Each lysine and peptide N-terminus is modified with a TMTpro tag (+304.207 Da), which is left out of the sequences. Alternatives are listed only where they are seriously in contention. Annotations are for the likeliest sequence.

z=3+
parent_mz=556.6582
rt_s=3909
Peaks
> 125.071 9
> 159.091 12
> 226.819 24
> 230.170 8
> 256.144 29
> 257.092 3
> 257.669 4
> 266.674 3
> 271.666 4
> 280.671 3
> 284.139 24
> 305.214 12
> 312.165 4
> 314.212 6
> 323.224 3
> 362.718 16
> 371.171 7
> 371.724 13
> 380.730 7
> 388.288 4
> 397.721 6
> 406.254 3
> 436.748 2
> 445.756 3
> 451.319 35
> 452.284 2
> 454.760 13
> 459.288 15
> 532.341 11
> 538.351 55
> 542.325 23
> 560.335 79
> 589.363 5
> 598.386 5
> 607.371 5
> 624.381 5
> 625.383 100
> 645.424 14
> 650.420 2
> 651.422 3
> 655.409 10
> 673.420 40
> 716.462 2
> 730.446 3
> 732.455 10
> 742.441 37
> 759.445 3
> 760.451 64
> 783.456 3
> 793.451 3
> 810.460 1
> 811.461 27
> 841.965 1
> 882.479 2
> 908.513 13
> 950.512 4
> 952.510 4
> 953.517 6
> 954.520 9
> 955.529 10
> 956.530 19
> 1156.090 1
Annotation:
* 451.32 = y1
* 538.35 = y2
* 625.38 = y3
* 811.46 = y4
* 908.51 = y5
* 454.76 = y5(2+)
* 459.29 = b2
* 560.34 = b3
* 673.42 = b4
* 760.45 = b5
* 607.37 = y3-H2O
* 793.45 = y4-H2O
* 397.72 = y4-NH3(2+)
* 445.76 = y5-H2O(2+)
* 542.33 = b3-H2O
* 655.41 = b4-H2O
* 742.44 = b5-H2O
* 532.34 = a3
* 645.42 = a4
* 732.46 = a5
* 256.14 = internal PW-CO
* 284.14 = internal PW
* 371.17 = internal SPW
* 159.09 = immonium W
* 305.21 = intact tag
Sequence: PGTISPWSSK 99%
Elemental formula: C64[13C]14H124N14[15N]4O21; Monoisotopic mass: 1666.9540 Da; Precursor error: -0.7 ppm; Explained intensity: 76%; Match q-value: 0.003; Neutral mass: 1666.953 Da

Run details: The proteins had been digested by trypsin. The peptides were measured on Orbitrap Fusion Lumos.